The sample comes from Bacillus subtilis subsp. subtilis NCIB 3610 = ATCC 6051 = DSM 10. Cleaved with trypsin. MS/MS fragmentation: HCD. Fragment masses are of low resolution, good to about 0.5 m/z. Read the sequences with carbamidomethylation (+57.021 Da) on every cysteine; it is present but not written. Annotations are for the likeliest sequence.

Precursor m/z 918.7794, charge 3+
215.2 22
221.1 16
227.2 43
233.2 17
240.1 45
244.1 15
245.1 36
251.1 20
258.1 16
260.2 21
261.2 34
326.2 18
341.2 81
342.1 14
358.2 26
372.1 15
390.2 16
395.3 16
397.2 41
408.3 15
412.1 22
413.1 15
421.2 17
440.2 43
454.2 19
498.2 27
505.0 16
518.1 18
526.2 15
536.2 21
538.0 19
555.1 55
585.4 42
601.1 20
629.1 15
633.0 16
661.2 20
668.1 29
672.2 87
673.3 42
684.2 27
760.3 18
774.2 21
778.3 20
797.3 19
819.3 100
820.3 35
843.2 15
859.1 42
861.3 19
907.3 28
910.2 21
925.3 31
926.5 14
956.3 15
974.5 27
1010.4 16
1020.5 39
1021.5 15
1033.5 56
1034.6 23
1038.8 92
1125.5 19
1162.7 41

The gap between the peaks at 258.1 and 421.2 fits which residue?
The peaks are 163.1 apart, matching tyrosine (Y) with residue mass 163.1.

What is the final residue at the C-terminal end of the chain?
Lysine (K).

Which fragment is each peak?
240.1 (b2-H2O); 258.1 (b2); 260.2 (y2); 397.2 (y3); 421.2 (b3); 498.2 (y4); 536.2 (b4); 585.4 (y5); 633.0 (b10²⁺); 672.2 (y6); 673.3 (y6+i); 760.3 (b6-H2O); 778.3 (b6); 797.3 (b13²⁺); 819.3 (y7); 820.3 (y7+i); 859.1 (y15²⁺); 861.3 (b14²⁺); 925.3 (b7); 926.5 (b7+i); 1020.5 (b8-H2O); 1021.5 (b8-H2O+i); 1033.5 (y9); 1034.6 (y9+i); 1162.7 (y10)

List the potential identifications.
EKYDELM(ox)LPENVDELTFSSTHLK
Est. probability: 99%
Next best: none found

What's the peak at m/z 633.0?
m/z 633.0 = b10²⁺; the first 10 residues (EKYDELMLPE), charge 2+.

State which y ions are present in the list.
y2, y3, y4, y5, y6, y7, y9, y10 and y15.

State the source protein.
Quinol oxidase subunit 2 (qoxA, P34957), residues 251 to 273.

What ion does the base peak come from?
That's y7 at m/z 819.3, in other words the last 7 residues (FSSTHLK), charge 1+.